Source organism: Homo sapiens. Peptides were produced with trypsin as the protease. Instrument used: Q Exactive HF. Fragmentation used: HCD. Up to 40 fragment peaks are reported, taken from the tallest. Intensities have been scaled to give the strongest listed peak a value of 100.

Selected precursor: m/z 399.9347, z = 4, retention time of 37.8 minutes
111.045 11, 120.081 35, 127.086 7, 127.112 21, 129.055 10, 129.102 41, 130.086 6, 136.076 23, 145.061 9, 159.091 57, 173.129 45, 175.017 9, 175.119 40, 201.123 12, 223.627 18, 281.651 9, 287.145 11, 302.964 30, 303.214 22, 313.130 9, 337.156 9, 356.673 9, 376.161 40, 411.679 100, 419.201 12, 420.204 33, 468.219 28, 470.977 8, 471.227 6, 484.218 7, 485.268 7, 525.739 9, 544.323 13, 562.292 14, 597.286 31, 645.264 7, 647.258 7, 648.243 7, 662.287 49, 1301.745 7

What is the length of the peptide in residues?
The peptide is 13 residues long.

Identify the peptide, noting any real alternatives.
  FRDQDLASCDRDR, probability 99%

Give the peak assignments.
175.119 (y1), 223.627 (y3++), 376.161 (y6++), 411.679 (y7++), 468.219 (y8++), 525.739 (y9++), 419.201 (b3), 662.287 (b5), 647.258 (y5-NH3), 287.145 (b2-NH3), 645.264 (b5-NH3), 120.081 (immonium F)

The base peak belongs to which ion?
At m/z 411.679: y7++, corresponding to the last 7 residues (ASCDRDR), charge 2+.

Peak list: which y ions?
y1, y3, y6, y7, y8 and y9.

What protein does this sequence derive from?
Putative RNA-binding protein Luc7-like 2 (LUC7L2, Q9Y383), residues 340 to 352.

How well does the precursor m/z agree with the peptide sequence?
The calculated m/z comes out at 399.9350, for an error of -0.8 ppm.